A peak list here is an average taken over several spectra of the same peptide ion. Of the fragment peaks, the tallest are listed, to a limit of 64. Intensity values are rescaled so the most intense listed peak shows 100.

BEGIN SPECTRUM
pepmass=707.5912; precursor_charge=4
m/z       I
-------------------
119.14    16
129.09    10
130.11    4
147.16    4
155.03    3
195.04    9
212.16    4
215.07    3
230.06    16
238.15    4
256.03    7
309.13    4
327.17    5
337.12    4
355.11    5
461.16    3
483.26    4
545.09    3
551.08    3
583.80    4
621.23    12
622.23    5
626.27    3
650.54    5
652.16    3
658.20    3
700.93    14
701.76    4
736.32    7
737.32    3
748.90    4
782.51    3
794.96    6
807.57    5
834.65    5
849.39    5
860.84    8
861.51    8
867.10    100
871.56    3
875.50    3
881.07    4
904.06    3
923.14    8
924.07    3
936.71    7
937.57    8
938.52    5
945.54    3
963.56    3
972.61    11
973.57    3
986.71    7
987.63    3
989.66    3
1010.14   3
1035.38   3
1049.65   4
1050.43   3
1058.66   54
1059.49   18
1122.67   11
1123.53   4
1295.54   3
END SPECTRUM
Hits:
* TQPGTVKPEEGDRHPYSVLDC(+57.02)ASQR 0.99
Modified residues: carbamidomethylation on C21
Molecular formula: C118H187N37O42S
Theoretical neutral mass: 2826.3355 Da
Intensity explained: 50%
Order taken from the database: T1-Q2, G4-V6, G11-D12, R13-H14, P15-V18, A22-R25
Peak annotations:
461.16 → y4
621.23 → y5
736.32 → y6
849.39 → y7
1295.54 → y11
794.96 → y13++
881.07 → y15++
945.54 → y16++
1010.14 → y17++
1058.66 → y18++
1122.67 → y19++
867.10 → y23+++
230.06 → b2
327.17 → b3
212.16 → b2-H2O
309.13 → b3-H2O
622.23 → y5 isotope
737.32 → y6 isotope

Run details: Species of origin: Zea mays. Ion dissociation was performed by HCD. Fragment m/z values are accurate only to about 0.5.